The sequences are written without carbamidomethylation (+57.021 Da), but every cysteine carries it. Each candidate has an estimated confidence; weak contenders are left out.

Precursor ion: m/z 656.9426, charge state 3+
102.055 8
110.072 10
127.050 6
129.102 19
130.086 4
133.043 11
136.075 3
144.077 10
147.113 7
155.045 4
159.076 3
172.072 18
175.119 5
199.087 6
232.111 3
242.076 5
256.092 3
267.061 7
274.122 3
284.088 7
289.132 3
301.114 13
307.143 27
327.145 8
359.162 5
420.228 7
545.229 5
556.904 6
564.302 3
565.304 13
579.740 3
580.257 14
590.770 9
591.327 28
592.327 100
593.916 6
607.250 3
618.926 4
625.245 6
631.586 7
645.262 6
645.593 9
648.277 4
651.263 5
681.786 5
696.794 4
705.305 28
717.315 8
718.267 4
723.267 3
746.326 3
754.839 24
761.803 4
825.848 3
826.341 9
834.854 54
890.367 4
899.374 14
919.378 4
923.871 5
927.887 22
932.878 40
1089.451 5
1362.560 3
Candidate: NGECVNDRGSYHCICK [0.99]
Elemental formula: C77H121N27O28S3
Monoisotopic mass: 1967.8037 Da
Explained intensity: 55%
Bond coverage: 11 of 15
Source protein: Fibrillin-1 (FBN1, P35555)
Residues: 2415-2430
Species: Homo sapiens
Measured neutral mass: 1967.806 Da
Order not shown by the fragments: N6-D7, R8-Y11
Peaks accounted for:
102.055 8 imm. E
110.072 10 imm. H
127.050 6 ?
129.102 19 y1-18
130.086 4 y1-17
133.043 11 imm. C(cam)
136.075 3 imm. Y
144.077 10 a2
147.113 7 y1
155.045 4 b2-17
159.076 3 ?
172.072 18 b2
175.119 5 ?
199.087 6 ?
232.111 3 ?
242.076 5 ?
256.092 3 ?
267.061 7 ?
274.122 3 internal CI
284.088 7 b3-17
289.132 3 y2-18
301.114 13 b3
307.143 27 y2
327.145 8 ?
359.162 5 y5^2+
420.228 7 y3
545.229 5 ?
556.904 6 y13^3+
564.302 3 ?
565.304 13 ?
579.740 3 ?
580.257 14 y4
590.770 9 y9^2+
591.327 28 ?
592.327 100 ?
593.916 6 ?
607.250 3 ?
618.926 4 y15^3+
625.245 6 ?
631.586 7 ?
645.262 6 ?
645.593 9 ?
648.277 4 ?
651.263 5 precursor-17^3+
681.786 5 ?
696.794 4 y11-17^2+
705.305 28 y11^2+
717.315 8 y5
718.267 4 ?
723.267 3 ?
746.326 3 y12-17^2+
754.839 24 y12^2+
761.803 4 ?
825.848 3 y13-18^2+
826.341 9 y13-17^2+
834.854 54 y13^2+
890.367 4 y14-18^2+
899.374 14 y14^2+
919.378 4 y15-17^2+
923.871 5 ?
927.887 22 y15^2+
932.878 40 ?
1089.451 5 ?
1362.560 3 ?

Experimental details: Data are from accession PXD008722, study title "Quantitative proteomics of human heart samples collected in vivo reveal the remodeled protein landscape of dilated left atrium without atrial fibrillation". Taxon: Homo sapiens. Recorded for this sample: material: right atrium biopsy; clinical group: mitral valve regurgitation; fraction: 7. Digestion was done with trypsin. Acquisition details: instrument Q Exactive, fragmentation HCD.